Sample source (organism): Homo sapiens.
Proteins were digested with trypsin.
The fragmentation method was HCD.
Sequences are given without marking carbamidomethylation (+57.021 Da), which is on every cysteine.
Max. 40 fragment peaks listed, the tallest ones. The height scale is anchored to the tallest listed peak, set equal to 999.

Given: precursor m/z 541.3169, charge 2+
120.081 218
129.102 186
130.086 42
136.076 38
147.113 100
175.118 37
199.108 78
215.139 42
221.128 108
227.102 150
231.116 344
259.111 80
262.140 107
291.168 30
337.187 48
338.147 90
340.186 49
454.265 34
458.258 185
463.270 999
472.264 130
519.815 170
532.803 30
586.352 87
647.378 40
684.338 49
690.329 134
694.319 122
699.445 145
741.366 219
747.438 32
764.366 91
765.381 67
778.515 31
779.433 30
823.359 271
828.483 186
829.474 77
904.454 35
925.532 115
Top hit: (carb)-LPELKPVDK
Probability correct: 99%
Not ruled out: none close
Elemental formula: C49H84N12O15 | Theoretical neutral mass: 1080.6179 Da | Mass error: +1.2 ppm | Share of listed intensity explained: 50% | Cleavages seen: 7 of 8 | Protein: ATP-binding cassette sub-family F member 3 (ABCF3, Q9NUQ8) | Neutral mass: 1080.619 Da | Order not fixed by the main ion series: P6-V7
Fragment matches:
120.081 218 ?
129.102 186 a(1)
130.086 42 y(1)-NH3
136.076 38 ?
147.113 100 y(1)
175.118 37 ?
199.108 78 PE-CO internal
215.139 42 ?
221.128 108 ?
227.102 150 PE internal
231.116 344 ?
259.111 80 ?
262.140 107 y(2)
291.168 30 ?
337.187 48 ?
338.147 90 ?
340.186 49 PEL internal
454.265 34 y(8)-H2O(2+)
458.258 185 y(4)
463.270 999 y(8)(2+)
472.264 130 ?
519.815 170 ?
532.803 30 precursor-NH3(2+)
586.352 87 y(5)
647.378 40 ?
684.338 49 ?
690.329 134 ?
694.319 122 ?
699.445 145 y(6)
741.366 219 ?
747.438 32 ?
764.366 91 ?
765.381 67 ?
778.515 31 ?
779.433 30 ?
823.359 271 ?
828.483 186 y(7)
829.474 77 ?
904.454 35 ?
925.532 115 y(8)